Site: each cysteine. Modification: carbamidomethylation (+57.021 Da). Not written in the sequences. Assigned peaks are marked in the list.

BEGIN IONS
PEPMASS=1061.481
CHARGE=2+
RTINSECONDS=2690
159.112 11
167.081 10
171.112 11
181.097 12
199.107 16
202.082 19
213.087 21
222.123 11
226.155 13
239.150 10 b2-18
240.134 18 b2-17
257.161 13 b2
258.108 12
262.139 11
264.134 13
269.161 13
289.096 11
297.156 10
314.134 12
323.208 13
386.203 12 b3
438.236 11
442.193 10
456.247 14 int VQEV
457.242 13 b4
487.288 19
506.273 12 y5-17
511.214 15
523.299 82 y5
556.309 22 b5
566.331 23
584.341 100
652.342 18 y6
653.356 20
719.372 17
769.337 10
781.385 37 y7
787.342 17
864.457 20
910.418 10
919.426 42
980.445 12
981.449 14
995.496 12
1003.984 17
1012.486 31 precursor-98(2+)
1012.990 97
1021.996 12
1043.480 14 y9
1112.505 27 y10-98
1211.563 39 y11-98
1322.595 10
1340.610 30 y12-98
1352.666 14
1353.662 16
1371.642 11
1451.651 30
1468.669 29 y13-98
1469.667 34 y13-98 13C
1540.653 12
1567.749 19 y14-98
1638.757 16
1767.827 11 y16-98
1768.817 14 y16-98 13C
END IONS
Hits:
- KQEAVQEVS(+79.97)FDEEPGPPR (99%)
Matched intensity: 38%
Cleavages seen: 8 of 17
Organism: Mus musculus
Observed mass: 2120.947 Da
Order taken from the database: K1-Q2, Q6-S9, F10-D11, P14-R18

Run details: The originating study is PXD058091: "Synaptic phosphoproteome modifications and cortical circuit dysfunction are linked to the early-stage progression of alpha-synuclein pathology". The sample derives from Mus musculus. Sample details: strain: C57; material: sensorimotor cortex homogenate; treatment: monomeric alpha-synuclein (control); time: 3 months post-injection; extract: phosphopeptide enrichment (PolyMAC). Peptides were produced with trypsin as the protease. Spectra were acquired by HCD fragmentation; the instrument was Orbitrap Fusion Lumos.